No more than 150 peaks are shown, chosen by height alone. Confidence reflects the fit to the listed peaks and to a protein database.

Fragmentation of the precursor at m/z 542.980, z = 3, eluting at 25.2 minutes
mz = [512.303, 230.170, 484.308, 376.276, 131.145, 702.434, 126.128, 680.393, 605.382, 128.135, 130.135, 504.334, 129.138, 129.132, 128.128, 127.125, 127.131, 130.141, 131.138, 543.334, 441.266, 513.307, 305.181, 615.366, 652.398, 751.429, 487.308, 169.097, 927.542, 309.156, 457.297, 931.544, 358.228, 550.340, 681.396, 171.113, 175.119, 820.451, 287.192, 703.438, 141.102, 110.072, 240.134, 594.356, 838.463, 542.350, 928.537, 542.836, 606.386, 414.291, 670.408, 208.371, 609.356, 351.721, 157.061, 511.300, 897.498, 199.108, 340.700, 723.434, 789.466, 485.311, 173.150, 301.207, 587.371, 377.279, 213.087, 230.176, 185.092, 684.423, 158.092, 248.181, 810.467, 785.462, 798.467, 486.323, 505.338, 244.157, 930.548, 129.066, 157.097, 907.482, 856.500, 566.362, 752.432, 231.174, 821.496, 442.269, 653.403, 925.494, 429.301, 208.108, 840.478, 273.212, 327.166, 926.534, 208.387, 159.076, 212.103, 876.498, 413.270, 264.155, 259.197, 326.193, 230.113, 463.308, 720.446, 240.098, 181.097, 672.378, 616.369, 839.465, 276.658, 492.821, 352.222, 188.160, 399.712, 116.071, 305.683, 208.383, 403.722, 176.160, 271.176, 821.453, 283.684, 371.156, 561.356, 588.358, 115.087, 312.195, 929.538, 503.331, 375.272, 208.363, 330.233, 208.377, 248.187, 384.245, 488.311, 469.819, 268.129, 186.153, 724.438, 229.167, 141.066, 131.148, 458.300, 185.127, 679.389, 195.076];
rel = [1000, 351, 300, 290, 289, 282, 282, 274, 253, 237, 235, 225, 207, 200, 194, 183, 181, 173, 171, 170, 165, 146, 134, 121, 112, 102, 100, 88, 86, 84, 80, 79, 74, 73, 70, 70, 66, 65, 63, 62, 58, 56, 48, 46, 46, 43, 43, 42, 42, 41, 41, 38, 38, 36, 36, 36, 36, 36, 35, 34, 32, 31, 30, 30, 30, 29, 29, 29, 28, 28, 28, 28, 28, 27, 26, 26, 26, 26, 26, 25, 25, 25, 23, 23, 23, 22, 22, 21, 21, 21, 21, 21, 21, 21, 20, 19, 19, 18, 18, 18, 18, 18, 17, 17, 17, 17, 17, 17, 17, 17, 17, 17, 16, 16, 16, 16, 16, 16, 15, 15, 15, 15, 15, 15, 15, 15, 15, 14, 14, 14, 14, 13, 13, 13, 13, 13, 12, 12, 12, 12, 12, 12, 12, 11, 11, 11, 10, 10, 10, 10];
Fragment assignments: 376.276 = y1 +K[TMT6plex]; 504.334 = y2 +Q; 605.382 = y3 +T; 702.434 = y4 +P; 351.721 = y4^2; 789.466 = y5 +S; 876.498 = y6 +S; 287.192 = b1 +[TMT6plex]-G; 384.245 = b2 +P; 441.266 = b3 +G; 512.303 = b4 +A; 609.356 = b5 +P; 680.393 = b6 +A; 751.429 = b7 +A; 838.463 = b8 +S; 925.494 = b9 +S; 486.323 = y2-18; 487.308 = y2-17; 244.157 = y2-17^2; 587.371 = y3-18; 588.358 = y3-17; 684.423 = y4-18; 820.451 = b8-18; 907.482 = b9-18; 259.197 = a1; 413.270 = a3; 484.308 = a4; 652.398 = a6; 723.434 = a7; 810.467 = a8; 897.498 = a9; 129.066 = int GA; 141.066 = int AS-18; 141.102 = int AP-28; 157.097 = int SP-28; 159.076 = int AS; 169.097 = int AP; 171.113 = int PT-28; 181.097 = int PT-18; 185.092 = int SP; 199.108 = int PT; 212.103 = int TQ-18; 230.113 = int TQ; 240.134 = int APA; 309.156 = int PTQ-18; 327.166 = int PTQ; 230.170 = whole tag; 126.128 = reporter; 127.125 = reporter; 127.131 = reporter; 128.128 = reporter; 128.135 = reporter; 129.132 = reporter; 129.138 = reporter; 130.135 = reporter; 130.141 = reporter; 131.138 = reporter; 131.145 = reporter; 131.148 = reporter; 231.174 = whole tag 13C; 352.222 = y4^2 13C; 377.279 = y1 13C; 442.269 = b3 13C; 485.311 = a4 13C; 488.311 = y2-17 13C; 505.338 = y2 13C; 513.307 = b4 13C; 606.386 = y3 13C; 653.403 = a6 13C; 681.396 = b6 13C; 703.438 = y4 13C; 724.438 = a7 13C; 752.432 = b7 13C; 821.453 = b8-18 13C; 839.465 = b8 13C
What it could be:
1. [TMT6plex]-GPGAPAASSPTQK[TMT6plex], 0.99
PTMs: a TMT 6/10/11-plex tag on the N-terminus and a TMT 6/10/11-plex tag on K13
Calculated monoisotopic mass: 1625.9143 Da
Matched intensity: 77%
Bonds covered: 12 of 12
Protein: Beta/gamma crystallin domain-containing protein 2 (CRYBG2, Q8N1P7)
Organism: Homo sapiens
Order not fixed by the main ion series: none
Probably mixed in: [TMT6plex]-QVHPDTGISSK[TMT6plex] (3+, m/z 542.98): 457.297 = b2; 463.308 = y2; 550.340 = y3; 594.356 = b3; 720.446 = y5; 821.496 = y6

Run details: In terms of species, the sample is from Homo sapiens. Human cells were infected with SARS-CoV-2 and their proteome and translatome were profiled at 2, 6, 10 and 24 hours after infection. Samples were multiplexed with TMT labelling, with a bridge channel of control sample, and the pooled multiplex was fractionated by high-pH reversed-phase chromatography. Digestion enzyme: trypsin. Instrument: Q Exactive HF, HCD.